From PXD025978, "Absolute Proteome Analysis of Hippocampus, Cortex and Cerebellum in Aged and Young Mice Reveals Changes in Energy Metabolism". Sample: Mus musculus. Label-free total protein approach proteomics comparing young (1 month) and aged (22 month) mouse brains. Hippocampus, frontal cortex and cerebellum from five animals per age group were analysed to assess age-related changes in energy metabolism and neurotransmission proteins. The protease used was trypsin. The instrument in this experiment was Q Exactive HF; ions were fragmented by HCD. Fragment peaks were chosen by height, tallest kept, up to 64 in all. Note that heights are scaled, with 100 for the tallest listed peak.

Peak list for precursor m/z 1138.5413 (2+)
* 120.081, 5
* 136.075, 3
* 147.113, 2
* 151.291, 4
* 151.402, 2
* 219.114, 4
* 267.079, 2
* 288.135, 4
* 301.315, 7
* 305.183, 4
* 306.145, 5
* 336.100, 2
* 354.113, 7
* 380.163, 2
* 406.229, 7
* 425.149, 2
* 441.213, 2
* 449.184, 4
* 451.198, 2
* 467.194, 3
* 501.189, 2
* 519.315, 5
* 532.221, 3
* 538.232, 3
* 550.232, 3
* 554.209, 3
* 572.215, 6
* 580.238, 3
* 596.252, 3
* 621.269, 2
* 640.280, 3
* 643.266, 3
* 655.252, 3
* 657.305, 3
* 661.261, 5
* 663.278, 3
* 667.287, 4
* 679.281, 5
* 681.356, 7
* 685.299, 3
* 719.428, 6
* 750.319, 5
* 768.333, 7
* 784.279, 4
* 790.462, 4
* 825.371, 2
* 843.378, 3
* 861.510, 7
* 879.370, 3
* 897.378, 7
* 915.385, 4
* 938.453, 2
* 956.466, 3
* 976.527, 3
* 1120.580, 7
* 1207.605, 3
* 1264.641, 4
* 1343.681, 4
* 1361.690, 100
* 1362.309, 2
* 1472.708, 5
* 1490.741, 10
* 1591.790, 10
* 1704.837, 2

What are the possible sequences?
FASYCLTEPGSGSDAASLLTSAK - very strong, 99%

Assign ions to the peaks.
147.11 (y1+) | 305.18 (y3+) | 406.23 (y4+) | 519.32 (y5+) | 719.43 (y7+) | 790.46 (y8+) | 861.51 (y9+) | 976.53 (y10+) | 1120.58 (y12+) | 1207.61 (y13+) | 1264.64 (y14+) | 1361.69 (y15+) | 681.36 (y15++) | 1490.74 (y16+) | 1591.79 (y17+) | 1704.84 (y18+) | 219.11 (b2+) | 306.15 (b3+) | 572.22 (b5+) | 685.30 (b6+) | 915.39 (b8+) | 1343.68 (y15-H2O+) | 1472.71 (y16-H2O+) | 288.14 (b3-H2O+) | 451.20 (b4-H2O+) | 554.21 (b5-H2O+) | 667.29 (b6-H2O+) | 768.33 (b7-H2O+) | 897.38 (b8-H2O+) | 657.31 (a6+) | 267.08 (internal-YC) | 336.10 (internal-SYC-H2O) | 354.11 (internal-SYC) | 380.16 (internal-YCL) | 425.15 (internal-ASYC) | 467.19 (internal-SYCL) | 120.08 (immonium F) | 136.08 (immonium Y)

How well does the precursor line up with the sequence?
Referenced to the computed m/z of 1138.5412, the error is +0.1 ppm.

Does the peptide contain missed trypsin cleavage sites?
Missed cleavages: none.

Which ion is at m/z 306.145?
The signal at m/z 306.145 is annotated b3+: the first 3 residues (FAS), charge 1+.

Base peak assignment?
The m/z 1361.690 peak is y15+, meaning the last 15 residues (PGSGSDAASLLTSAK), charge 1+.